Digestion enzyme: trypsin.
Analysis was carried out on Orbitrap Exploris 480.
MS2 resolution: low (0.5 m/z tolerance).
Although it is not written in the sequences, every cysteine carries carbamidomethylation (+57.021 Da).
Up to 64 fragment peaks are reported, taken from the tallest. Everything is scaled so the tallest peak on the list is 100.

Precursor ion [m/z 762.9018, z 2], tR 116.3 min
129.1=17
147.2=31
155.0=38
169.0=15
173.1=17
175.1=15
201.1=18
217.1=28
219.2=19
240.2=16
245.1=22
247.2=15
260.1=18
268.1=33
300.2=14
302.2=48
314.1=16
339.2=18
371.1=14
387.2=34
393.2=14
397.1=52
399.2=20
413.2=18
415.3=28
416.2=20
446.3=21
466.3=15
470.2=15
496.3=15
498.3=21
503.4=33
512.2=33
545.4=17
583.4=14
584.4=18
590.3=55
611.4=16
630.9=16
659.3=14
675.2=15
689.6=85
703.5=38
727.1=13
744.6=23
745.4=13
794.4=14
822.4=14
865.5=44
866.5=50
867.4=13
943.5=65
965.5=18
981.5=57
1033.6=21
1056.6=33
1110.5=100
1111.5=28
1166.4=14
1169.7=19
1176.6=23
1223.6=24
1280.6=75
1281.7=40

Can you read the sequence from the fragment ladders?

The precursor sits at m/z 762.9018 with charge 2+, so the neutral mass is 1523.789 Da.

y ions: C-terminus first, starting mass water plus a proton (19.018):
y1 147.2: +128.2 = K/Q
y2 260.1: +112.9 = L/I
y? 503.4: +243.3 = maybe D + K/Q, or E + N, or G + W, or R + S; order not shown
y? 590.3: +86.9 = S
y? 703.5: +113.2 = L/I
y? 866.5: +163.0 = Y
y? 981.5: +115.0 = D
y? 1110.5: +129.0 = E
y? 1223.6: +113.1 = L/I
y? 1280.6: +57.0 = G
The gap from the last y ion to the whole peptide (MH+) is 244.2, which corresponds to maybe D + E, or F + P, or L/I + M, or M(+15.99) + P; order not shown

b series, N-terminal residue first, counted from a proton (1.007):
b2 245.1: +244.1 = maybe D + E, or F + P, or L/I + M, or M(+15.99) + P; order not shown
b3 302.2: +57.1 = G
b4 415.3: +113.1 = L/I
b6 659.3: +244.0 = maybe D + E, or F + P, or L/I + M, or M(+15.99) + P; order not shown
b7 822.4: +163.1 = Y
b? 1166.4: +344.0 = residues left unassigned
The gap from the last b ion to the whole peptide (MH+, less water) is 340.4, which corresponds to residues left unassigned

Joining the ladders at b 1166.4 and y 503.4: 144.0 = maybe G + S; order not shown
Joining the ladders at b 1166.4 and y 260.1: 99.3 = V

Result: (244.1 Da)GLEDYLS(144.0 Da)VL(K/Q), incomplete where a mass is shown. Mass does not tell L from I, so L stands for either.

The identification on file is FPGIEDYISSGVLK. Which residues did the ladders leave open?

FP accounts for the 244.1 gap (calc. 244.121).
SG accounts for the 144.0 gap (calc. 144.053).
Its calculated mass is 1523.787 Da, and the precursor gives 1523.789.

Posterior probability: 99%
Assignments: 1110.5 -> y10, 689.6 -> y13^2+, 1280.6 -> y12, 981.5 -> y9, 590.3 -> y6, 397.1 -> b4-18, 866.5 -> y8, 302.2 -> b3, 1281.7 -> y12 isotope, 703.5 -> y7, 387.2 -> a4, 503.4 -> y5, 147.2 -> y1, 1111.5 -> y10 isotope, 217.1 -> a2, 415.3 -> b4, 1223.6 -> y11, 245.1 -> b2, 260.1 -> y2, 129.1 -> y1-18, 659.3 -> b6, 1166.4 -> b11, 794.4 -> a7, 822.4 -> b7, 867.4 -> y8 isotope